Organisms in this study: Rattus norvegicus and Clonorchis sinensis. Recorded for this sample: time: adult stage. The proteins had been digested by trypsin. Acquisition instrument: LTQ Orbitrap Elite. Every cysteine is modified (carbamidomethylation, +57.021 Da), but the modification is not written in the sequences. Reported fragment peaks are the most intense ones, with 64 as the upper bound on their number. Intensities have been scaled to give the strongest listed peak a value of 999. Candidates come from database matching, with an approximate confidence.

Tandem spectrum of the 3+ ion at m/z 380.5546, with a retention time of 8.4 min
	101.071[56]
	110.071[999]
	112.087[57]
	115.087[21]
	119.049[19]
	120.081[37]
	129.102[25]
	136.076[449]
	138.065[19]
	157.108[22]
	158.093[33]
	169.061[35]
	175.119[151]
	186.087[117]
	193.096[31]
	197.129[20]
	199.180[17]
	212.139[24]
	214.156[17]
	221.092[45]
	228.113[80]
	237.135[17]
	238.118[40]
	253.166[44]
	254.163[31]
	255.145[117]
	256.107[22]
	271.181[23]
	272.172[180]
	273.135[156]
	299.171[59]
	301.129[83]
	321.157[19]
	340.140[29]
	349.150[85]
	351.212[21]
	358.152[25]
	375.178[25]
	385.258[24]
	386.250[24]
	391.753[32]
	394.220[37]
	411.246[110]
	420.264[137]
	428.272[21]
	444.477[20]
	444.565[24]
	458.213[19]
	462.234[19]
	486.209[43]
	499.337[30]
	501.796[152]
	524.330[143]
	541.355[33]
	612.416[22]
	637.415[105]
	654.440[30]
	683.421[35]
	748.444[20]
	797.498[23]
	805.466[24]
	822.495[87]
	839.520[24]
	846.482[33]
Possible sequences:
- HYGQLIRPR	near certain, 99%
Elemental formula: C51H82N18O12; Calculated monoisotopic mass: 1138.6360 Da
Annotation:
	101.071[56] imm. Q
	110.071[999] imm. H
	112.087[57] imm. R-NH3
	115.087[21] n/a
	119.049[19] n/a
	120.081[37] n/a
	129.102[25] n/a
	136.076[449] imm. Y
	138.065[19] n/a
	157.108[22] y1-H2O
	158.093[33] y1-NH3
	169.061[35] n/a
	175.119[151] y1
	186.087[117] int. GQ
	193.096[31] int. YG-CO
	197.129[20] n/a
	199.180[17] n/a
	212.139[24] n/a
	214.156[17] n/a
	221.092[45] int. YG
	228.113[80] n/a
	237.135[17] n/a
	238.118[40] n/a
	253.166[44] n/a
	254.163[31] y2-H2O
	255.145[117] y2-NH3
	256.107[22] n/a
	271.181[23] y4²⁺
	272.172[180] y2
	273.135[156] a2
	299.171[59] int. GQL
	301.129[83] b2
	321.157[19] n/a
	340.140[29] b3-H2O
	349.150[85] int. YGQ
	351.212[21] n/a
	358.152[25] b3
	375.178[25] n/a
	385.258[24] n/a
	386.250[24] n/a
	391.753[32] y6²⁺
	394.220[37] n/a
	411.246[110] y3-NH3
	420.264[137] y7²⁺
	428.272[21] y3
	444.477[20] n/a
	444.565[24] n/a
	458.213[19] a4
	462.234[19] int. YGQL
	486.209[43] b4
	499.337[30] n/a
	501.796[152] y8²⁺
	524.330[143] y4-NH3
	541.355[33] y4
	612.416[22] n/a
	637.415[105] y5-NH3
	654.440[30] y5
	683.421[35] n/a
	748.444[20] n/a
	797.498[23] n/a
	805.466[24] n/a
	822.495[87] y7-NH3
	839.520[24] y7
	846.482[33] n/a